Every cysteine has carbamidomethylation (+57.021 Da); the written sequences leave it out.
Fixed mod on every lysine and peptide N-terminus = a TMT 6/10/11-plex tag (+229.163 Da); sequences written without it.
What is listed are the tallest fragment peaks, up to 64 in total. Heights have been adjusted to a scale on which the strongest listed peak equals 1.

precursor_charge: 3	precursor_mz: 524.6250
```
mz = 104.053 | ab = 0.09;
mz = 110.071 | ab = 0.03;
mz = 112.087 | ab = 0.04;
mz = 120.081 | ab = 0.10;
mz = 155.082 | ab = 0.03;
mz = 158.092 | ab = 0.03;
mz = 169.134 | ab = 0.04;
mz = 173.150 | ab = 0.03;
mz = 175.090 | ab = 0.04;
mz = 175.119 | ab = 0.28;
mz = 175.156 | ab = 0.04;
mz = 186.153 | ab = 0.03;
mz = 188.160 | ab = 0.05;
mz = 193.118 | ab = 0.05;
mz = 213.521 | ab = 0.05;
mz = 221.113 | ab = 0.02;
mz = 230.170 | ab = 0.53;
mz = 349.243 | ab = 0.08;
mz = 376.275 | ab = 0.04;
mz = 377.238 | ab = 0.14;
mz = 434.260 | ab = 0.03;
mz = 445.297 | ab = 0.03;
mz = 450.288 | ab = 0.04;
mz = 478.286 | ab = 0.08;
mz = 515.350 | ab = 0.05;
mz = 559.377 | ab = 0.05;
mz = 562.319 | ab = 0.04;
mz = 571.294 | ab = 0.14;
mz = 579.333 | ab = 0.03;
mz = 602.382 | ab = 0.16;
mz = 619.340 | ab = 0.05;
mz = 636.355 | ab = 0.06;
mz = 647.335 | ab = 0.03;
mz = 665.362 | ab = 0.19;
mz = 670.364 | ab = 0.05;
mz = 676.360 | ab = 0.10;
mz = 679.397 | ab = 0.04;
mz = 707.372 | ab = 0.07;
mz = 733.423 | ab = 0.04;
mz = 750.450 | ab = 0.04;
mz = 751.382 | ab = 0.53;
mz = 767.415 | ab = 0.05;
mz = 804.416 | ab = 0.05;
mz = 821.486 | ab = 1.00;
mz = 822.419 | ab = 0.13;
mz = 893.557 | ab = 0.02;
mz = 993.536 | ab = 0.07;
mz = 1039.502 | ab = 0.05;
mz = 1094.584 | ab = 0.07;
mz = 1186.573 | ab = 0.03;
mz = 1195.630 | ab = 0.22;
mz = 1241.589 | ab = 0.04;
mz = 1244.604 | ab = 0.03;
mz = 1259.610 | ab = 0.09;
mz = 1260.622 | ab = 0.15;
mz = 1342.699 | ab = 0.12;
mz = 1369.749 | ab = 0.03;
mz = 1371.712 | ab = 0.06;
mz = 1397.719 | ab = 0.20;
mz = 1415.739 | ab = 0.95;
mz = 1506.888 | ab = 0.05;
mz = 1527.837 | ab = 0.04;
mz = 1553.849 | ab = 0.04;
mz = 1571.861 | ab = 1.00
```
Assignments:
* 175.12 = y1 +R
* 750.45 = y4 +MSK
* 821.49 = y5 +A
* 993.54 = y7 +GD
* 1094.58 = y8 +T
* 1195.63 = y9 +T
* 377.24 = b1 +F
* 478.29 = b2 +T
* 579.33 = b3 +T
* 636.36 = b4 +G
* 751.38 = b5 +D
* 822.42 = b6 +A
* 158.09 = y1-NH3
* 515.35 = y2-NH3
* 602.38 = y3-NH3
* 733.42 = y4-NH3
* 804.42 = b6-H2O
* 349.24 = a1
* 450.29 = a2
* 1571.86 = parent
* 445.30 = internal SK
* 104.05 = Imm-M
* 112.09 = Imm-R-NH3
* 120.08 = Imm-F
* 230.17 = whole tag
Putative IDs:
  FTTGDAMSKR: 99%
Modified residues: only the fixed ones | Calculated mass: 1570.8543 Da | Mass error: -0.7 ppm | Matched intensity: 61% | Cleavages seen: 7 of 9 | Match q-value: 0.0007 | Protein: Coactosin-like protein (COTL1, Q14019) | Position in protein: 64-73 | Protein's organism: Homo sapiens | Observed mass: 1570.853 Da | Residues whose order the peaks leave open: M7-K9

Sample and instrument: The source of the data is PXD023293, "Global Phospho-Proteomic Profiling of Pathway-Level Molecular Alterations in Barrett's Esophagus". The sample derives from Homo sapiens. Recorded for this sample: material: esophageal biopsy; multiplexed: Barrett's esophagus, paired adjacent normal and non-Barrett's control biopsies. The digest was prepared with trypsin. Measured on Q Exactive HF-X. Fragment m/z values are singly charged equivalents where a charge could be assigned, and as recorded otherwise.